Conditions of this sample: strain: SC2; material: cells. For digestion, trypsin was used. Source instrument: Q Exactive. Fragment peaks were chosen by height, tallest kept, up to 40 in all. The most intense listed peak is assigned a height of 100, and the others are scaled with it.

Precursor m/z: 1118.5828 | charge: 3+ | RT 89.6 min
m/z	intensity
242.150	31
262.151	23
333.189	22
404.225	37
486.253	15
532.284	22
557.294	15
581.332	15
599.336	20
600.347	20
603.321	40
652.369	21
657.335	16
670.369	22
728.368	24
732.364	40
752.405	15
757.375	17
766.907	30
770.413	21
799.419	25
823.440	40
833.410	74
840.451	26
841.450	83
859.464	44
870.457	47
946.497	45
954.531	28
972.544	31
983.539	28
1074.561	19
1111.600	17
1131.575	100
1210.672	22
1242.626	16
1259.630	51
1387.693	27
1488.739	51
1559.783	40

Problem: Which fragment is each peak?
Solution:
242.150: b3
262.151: y2
333.189: y3
404.225: y4
532.284: y5
557.294: b6
603.321: y6
652.369: b7-H2O
732.364: y7
799.419: b8
833.410: y8
870.457: b9
946.497: y9
983.539: b10
1074.561: y10
1111.600: b11
1131.575: y11
1210.672: b12
1259.630: y12
1387.693: y13
1488.739: y14
1559.783: y15

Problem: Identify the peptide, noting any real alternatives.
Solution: AAVIDSIEALQVQQTNLATQQGQLTEAQAASR - near certain

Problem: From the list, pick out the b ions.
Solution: b3, b6, b8, b9, b10, b11 and b12.